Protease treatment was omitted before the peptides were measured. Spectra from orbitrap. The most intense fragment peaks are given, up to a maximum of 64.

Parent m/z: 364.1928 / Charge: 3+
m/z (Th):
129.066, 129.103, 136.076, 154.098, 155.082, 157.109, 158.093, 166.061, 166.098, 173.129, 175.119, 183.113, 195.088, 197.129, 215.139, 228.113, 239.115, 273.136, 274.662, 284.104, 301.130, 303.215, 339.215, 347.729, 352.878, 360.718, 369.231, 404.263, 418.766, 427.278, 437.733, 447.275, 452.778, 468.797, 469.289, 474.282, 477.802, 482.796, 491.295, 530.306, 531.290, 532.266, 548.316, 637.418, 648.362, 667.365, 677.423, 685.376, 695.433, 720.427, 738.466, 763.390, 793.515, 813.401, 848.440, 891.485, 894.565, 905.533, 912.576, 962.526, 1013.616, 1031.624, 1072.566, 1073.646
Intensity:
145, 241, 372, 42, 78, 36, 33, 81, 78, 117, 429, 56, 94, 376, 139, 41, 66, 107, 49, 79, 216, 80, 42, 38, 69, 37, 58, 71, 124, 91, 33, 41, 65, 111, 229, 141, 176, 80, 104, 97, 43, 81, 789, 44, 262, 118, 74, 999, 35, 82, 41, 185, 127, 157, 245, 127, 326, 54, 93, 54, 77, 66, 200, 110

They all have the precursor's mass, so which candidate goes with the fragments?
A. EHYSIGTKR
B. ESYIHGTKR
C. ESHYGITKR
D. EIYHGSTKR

D.

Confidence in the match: firm
Fragment annotation: 136.076 (immonium Y), 157.109 (y1-H2O), 158.093 (y1-NH3), 175.119 (y1), 215.139 (a2), 274.662 (y5++), 303.215 (y2), 404.263 (y3), 491.295 (y4), 530.306 (y5-H2O), 531.290 (y5-NH3), 548.316 (y5), 667.365 (y6-H2O), 685.376 (y6), 848.440 (y7)